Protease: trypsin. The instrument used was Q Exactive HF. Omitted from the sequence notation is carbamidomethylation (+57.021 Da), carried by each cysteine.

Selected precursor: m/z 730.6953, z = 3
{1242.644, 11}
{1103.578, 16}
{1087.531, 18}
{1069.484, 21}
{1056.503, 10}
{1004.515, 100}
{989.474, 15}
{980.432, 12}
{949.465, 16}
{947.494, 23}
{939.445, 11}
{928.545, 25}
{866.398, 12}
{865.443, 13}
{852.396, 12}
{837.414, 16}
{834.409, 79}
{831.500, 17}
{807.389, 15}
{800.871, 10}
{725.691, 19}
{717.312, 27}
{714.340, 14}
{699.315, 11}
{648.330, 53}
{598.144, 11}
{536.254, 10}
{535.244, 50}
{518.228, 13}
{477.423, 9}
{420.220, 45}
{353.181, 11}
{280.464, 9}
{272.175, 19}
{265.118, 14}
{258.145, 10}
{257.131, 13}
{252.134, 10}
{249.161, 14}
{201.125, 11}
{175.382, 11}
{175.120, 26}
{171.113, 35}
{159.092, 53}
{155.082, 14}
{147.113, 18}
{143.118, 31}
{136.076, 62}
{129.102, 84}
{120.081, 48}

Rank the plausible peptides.
1. VASEDSGAPTATVGLWIDTGSR | 99%

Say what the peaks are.
a2 = 143.118 | imm(W) = 159.092 | b2 = 171.113 | y1 = 175.120 | int TV = 201.125 | b3 = 258.145 | y4 = 420.220 | y5 = 535.244 | y6 = 648.330 | y7 = 834.409 | y8 = 947.494 | y9 = 1004.515 | b12-H2O = 1069.484 | y10 = 1103.578